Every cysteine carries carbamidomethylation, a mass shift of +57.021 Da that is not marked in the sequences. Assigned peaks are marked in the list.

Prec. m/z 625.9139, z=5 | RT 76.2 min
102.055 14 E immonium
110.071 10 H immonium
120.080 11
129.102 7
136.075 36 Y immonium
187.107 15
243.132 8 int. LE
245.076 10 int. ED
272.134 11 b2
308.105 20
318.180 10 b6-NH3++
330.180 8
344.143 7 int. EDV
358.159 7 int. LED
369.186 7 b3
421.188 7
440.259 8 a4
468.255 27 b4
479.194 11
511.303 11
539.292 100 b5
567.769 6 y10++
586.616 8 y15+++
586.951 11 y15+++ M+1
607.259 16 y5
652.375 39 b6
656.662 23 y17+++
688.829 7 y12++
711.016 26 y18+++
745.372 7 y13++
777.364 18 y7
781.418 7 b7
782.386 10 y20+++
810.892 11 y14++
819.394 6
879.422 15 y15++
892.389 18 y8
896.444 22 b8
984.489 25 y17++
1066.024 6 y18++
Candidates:
1. RDPVALEDVYPIHMILENKDGIQGSCR 99%
Mods: only the fixed ones; Monoisotopic mass: 3124.5434 Da; Matched intensity: 85%; From protein: General transcription factor 3C polypeptide 1 (GTF3C1, Q12789); Protein positions: 89-115; Observed mass: 3124.533 Da

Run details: Source organism: Homo sapiens. Experimental condition: extract: whole proteome; method: triplex SILAC (light/medium/heavy), basic reversed-phase fractionation, Q Exactive; silac mix: light lenalidomide 1 uM, medium lenalidomide 10 uM, heavy DMSO; fraction: 15. Protein cleavage by trypsin. Acquired with HCD fragmentation.